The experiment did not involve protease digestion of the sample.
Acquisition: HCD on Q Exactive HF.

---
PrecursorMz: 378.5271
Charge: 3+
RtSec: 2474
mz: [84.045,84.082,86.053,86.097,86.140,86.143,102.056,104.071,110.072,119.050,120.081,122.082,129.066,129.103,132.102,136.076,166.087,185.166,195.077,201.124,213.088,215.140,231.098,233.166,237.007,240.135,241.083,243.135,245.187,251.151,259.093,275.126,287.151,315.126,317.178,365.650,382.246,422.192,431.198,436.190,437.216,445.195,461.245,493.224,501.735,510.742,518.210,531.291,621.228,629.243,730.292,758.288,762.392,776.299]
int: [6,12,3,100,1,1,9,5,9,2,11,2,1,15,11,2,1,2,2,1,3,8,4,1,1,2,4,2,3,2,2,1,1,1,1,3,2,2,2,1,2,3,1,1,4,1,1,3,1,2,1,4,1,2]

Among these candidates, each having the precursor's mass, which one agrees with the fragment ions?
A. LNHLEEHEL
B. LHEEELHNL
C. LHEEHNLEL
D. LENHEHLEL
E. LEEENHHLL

Option E. b and y ions that find a matching peak: 4 for A, 4 for B, 5 for C, 5 for D and 9 for E.

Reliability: confident
Interpreted peaks:
y1 132.10
y2 245.19
y3 382.25
y5^2 317.18
y6 762.39
y8^2 510.74
b2 243.14
b7^2 445.20
b8^2 501.74
y7-H2O^2 437.22
b7-H2O^2 436.19
b8-NH3^2 493.22
a2 215.14
internal EE-CO 231.10
internal EE-H2O 241.08
internal HL 251.15
internal EE 259.09
internal HH 275.13
internal ENHH 518.21
imm E-H2O 84.05
imm L/I 86.10
imm E 102.06
imm H 110.07